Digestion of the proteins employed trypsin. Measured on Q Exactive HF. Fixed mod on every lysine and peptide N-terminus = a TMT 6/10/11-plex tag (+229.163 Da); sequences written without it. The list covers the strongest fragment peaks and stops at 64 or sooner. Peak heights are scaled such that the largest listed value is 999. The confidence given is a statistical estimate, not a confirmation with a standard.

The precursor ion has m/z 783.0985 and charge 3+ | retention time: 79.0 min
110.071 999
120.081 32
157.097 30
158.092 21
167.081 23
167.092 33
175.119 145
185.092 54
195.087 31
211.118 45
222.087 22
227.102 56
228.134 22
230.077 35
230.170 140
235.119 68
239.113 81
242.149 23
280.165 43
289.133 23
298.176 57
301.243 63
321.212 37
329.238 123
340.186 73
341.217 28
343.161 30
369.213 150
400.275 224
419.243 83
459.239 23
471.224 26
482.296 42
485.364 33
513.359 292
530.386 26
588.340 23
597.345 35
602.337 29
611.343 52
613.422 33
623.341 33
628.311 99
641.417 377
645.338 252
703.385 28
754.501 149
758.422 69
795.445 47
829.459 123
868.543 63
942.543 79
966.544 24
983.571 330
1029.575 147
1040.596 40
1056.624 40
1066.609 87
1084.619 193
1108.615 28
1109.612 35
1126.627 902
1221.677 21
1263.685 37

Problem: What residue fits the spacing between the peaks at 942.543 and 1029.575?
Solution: The gap is 87.032, which matches serine (S), residue mass 87.032.

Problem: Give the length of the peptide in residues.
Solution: Residue count: 19.

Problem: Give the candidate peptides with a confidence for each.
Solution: VAIQLNDTHPSLAIPELMR (confident)

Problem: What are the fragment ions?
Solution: 110.07: imm(H), 1126.63: y10, 641.42: b4, 983.57: b7, 513.36: b3, 645.34: y5, 400.28: b2, 1084.62: b8, 369.21: PSLA internal, 754.50: b5, 1029.58: y9, 175.12: y1, 230.17: cleaved tag, 329.24: b1, 829.46: y7, 628.31: y5-17, 1066.61: b8-18, 419.24: y3, 239.11: TH internal, 942.54: y8, 340.19: IPE internal, 758.42: y6, 235.12: HP internal, 868.54: b6, 301.24: a1, 298.18: PSL internal, 227.10: PE internal, 185.09: PS internal, 611.34: b9(2+), 795.45: b13(2+), 211.12: TH-28 internal, 280.17: PSL-18 internal, 482.30: PSLAI internal, 1056.62: a8, 1263.69: y11, 1109.61: y10-18 13C, 230.08: ND internal, 623.34: y11-18(2+), 613.42: a4, 485.36: a3, 343.16: LND internal, 157.10: PS-28 internal, 602.34: b9-18(2+), 1108.62: y10-18, 703.39: b11(2+), 471.22: PELM internal, 966.54: b7-17, 167.08: PS-18 internal, 289.13: y2-17, 242.15: IQ internal, 228.13: LN internal, 1221.68: b9, 158.09: y1-17

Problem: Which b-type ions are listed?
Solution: b1, b2, b3, b4, b5, b6, b7, b8, b9, b11 and b13.

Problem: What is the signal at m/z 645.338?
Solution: That's y5 at m/z 645.338, in other words the last 5 residues (PELMR), charge 1+.

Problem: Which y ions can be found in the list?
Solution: y1, y3, y5, y6, y7, y8, y9, y10 and y11.

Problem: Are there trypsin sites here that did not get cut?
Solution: No, none.